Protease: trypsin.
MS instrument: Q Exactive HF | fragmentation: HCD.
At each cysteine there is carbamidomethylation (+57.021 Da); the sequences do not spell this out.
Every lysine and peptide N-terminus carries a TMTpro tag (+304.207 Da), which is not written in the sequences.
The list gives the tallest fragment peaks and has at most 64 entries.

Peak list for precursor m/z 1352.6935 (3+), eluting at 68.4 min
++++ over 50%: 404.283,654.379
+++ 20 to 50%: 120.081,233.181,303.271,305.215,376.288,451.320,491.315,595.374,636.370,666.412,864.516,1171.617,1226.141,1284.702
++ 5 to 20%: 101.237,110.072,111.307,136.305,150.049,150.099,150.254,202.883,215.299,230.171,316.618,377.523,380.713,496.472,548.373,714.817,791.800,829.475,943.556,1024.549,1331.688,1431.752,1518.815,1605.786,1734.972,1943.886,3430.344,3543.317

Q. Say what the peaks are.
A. 451.32 (y1 +K), 595.37 (y3 +GS), 666.41 (y4 +A), 829.48 (y5 +Y), 404.28 (b1 +V), 491.32 (b2 +S), 654.38 (b3 +Y), 864.52 (b5 +PL), 1024.55 (b6 +C), 1171.62 (b7 +F), 1284.70 (b8 +I), 636.37 (b3-H2O), 376.29 (a1), 120.08 (imm F), 305.22 (cleaved tag)

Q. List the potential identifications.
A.
* VSYPLCFIFSSPVGCKPEQQM(+15.99)M(+15.99)YAGSK, very strong, 99%

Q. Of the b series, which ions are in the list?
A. b1, b2, b3, b5, b6, b7 and b8.

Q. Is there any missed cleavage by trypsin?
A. The peptide contains none.

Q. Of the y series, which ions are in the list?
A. y1, y3, y4 and y5.